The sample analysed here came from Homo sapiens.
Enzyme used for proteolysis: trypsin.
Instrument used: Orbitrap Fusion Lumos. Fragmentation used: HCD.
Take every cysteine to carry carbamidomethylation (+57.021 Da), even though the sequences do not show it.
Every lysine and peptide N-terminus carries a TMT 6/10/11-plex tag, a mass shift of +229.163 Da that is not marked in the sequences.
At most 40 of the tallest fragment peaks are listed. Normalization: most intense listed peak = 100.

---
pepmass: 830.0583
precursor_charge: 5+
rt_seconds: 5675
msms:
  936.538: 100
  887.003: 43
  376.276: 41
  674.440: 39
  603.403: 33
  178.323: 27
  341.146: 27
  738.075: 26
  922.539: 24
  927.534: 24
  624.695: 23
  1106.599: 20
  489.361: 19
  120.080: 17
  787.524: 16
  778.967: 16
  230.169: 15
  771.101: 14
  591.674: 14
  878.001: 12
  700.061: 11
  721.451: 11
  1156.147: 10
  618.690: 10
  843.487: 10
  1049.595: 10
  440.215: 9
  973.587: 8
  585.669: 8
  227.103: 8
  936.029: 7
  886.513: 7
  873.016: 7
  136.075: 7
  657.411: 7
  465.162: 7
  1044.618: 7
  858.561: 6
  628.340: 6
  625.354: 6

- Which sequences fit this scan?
  KKEPVGDDESVPENVLSFDDLTADALANLK
Match confidence: 0.99

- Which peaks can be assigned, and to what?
  Imm-F (120.08) | internal EP (227.10) | cleaved tag (230.17) | internal PEN (341.15) | y1 (376.28) | internal VPEN (440.22) | internal SFDD (465.16) | y2 (489.36) | b10(3+) (591.67) | y3 (603.40) | b11(3+) (624.70) | y4-17 (657.41) | y4 (674.44) | b13(3+) (700.06) | b7(2+) (721.45) | b14(3+) (738.08) | b15(3+) (771.10) | b8(2+) (778.97) | y5 (787.52) | b9(2+) (843.49) | y6 (858.56) | b10-18(2+) (878.00) | b10(2+) (887.00) | b11-18(2+) (927.53) | b11(2+) (936.54) | y7 (973.59) | y8 (1044.62) | b13(2+) (1049.60) | b14(2+) (1106.60) | b15(2+) (1156.15)

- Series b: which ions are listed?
  b7, b8, b9, b10, b11, b13, b14 and b15.

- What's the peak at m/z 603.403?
  The signal at m/z 603.403 is annotated y3: the last 3 residues (NLK), charge 1+.